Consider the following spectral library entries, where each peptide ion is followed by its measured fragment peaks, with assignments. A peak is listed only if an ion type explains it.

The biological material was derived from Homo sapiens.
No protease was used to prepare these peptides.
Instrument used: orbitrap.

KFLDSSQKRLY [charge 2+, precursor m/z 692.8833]
101.1073(6) (a1)
112.0874(5) (immonium R-NH3)
120.0813(17) (immonium F)
136.0759(34) (immonium Y)
182.0818(14) (y1)
188.1034(14) (SQ-CO internal)
216.0990(10) (SQ internal)
258.1605(7) (b2-H2O)
259.1452(4) (b2-NH3)
276.1716(10) (b2)
371.2457(7) (b3-H2O)
389.2557(8) (b3)
451.2656(6) (y3)
504.2844(23) (b4)
555.3008(4) (y9^2+)
573.2985(4) (b5-H2O)
579.3604(5) (y4)
683.8783(4) (precursor-H2O^2+)
794.4519(15) (y6)
881.4816(84) (y7)
996.5114(78) (y8)
1109.5913(100) (y9)
1256.6676(63) (y10)
How sure: secure